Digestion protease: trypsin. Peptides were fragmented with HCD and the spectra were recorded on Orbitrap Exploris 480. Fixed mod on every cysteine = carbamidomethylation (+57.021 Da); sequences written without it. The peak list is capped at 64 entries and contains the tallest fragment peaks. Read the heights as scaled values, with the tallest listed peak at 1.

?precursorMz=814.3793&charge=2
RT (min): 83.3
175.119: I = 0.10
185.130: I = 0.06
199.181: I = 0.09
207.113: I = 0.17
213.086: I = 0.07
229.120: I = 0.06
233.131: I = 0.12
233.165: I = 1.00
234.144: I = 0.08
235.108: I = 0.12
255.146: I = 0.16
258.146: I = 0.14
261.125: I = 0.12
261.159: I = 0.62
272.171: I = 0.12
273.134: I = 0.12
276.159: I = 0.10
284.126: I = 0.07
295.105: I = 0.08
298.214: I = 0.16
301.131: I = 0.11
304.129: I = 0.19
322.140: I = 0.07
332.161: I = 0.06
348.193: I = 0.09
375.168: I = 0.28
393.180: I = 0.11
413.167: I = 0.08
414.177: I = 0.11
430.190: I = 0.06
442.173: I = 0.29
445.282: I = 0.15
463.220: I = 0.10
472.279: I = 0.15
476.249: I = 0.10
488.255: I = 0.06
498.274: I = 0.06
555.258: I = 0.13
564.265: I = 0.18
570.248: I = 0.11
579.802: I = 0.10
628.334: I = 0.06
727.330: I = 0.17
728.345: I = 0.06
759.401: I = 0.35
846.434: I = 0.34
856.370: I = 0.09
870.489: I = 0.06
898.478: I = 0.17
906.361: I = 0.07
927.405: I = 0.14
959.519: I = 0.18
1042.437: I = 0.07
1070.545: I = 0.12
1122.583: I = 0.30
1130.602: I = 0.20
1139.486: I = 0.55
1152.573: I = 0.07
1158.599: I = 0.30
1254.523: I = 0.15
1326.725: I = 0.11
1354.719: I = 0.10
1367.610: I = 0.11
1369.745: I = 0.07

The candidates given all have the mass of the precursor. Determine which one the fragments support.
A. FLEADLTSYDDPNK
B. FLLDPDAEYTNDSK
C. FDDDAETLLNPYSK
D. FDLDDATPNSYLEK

(B)
b and y ion matches: 2 for A, 12 for B, 1 for C and 2 for D.

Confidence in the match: confident
Fragment assignments:
* 233.165 = a2+
* 261.159 = b2+
* 1139.486 = y10+
* 564.265 = y5+
* 727.330 = y6+
* 1254.523 = y11+
* 927.405 = y8+
* 570.248 = y10++
* 1367.610 = y12+
* 463.220 = y4+
* 856.370 = y7+
* 413.167 = internal-PDAE
* 234.144 = y2+
* 1042.437 = y9+
* 284.126 = internal-PDA